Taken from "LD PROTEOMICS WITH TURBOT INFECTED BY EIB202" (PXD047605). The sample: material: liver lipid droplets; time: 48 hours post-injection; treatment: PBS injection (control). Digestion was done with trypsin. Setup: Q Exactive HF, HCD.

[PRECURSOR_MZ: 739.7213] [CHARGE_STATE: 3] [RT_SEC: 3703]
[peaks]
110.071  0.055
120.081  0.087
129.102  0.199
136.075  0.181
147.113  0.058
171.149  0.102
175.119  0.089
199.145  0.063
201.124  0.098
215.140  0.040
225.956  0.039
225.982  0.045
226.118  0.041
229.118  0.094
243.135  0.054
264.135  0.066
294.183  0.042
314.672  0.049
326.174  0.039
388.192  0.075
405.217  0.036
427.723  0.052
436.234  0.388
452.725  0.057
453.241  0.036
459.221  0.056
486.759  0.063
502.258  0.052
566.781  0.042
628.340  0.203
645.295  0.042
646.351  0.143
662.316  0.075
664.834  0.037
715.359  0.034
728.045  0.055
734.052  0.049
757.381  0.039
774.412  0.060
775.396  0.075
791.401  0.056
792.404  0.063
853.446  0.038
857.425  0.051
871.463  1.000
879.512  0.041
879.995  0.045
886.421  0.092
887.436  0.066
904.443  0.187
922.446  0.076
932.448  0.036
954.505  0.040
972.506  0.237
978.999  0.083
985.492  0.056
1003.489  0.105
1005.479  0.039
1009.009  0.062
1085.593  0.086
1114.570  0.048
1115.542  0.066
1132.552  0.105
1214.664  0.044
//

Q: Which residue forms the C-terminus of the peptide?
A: R, that is, arginine.

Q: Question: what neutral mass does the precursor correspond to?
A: Result 2216.142 Da; calc: (m/z − 1.00728) × 3.

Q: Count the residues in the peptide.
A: The peptide is 20 residues long.

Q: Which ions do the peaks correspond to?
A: 175.119: y1 +R | 646.351: y6 | 774.412: y7 +Q | 871.463: y8 +P | 436.234: y8^2+ | 972.506: y9 +T | 486.759: y9^2+ | 1085.593: y10 +L | 405.217: b3 +QYL | 662.316: b6 +AGE | 775.396: b7 +L | 904.443: b8 +E | 1132.552: b10 +VE | 628.340: y6-H2O | 314.672: y6-H2O^2+ | 853.446: y8-H2O | 427.723: y8-NH3^2+ | 954.505: y9-H2O | 388.192: b3-NH3 | 459.221: b4-NH3 | 645.295: b6-NH3 | 757.381: b7-H2O | 886.421: b8-H2O | 985.492: b9-H2O | 264.135: a2 | 734.052: precursor-NH3^3+ | 201.124: int(EV-CO) | 215.140: int(LT) | 226.118: int(PQ) | 229.118: int(EV) | 243.135: int(EL) | 136.075: immonium Y

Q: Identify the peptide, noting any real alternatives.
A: QYLAGELEVELTPQGTLAER 99%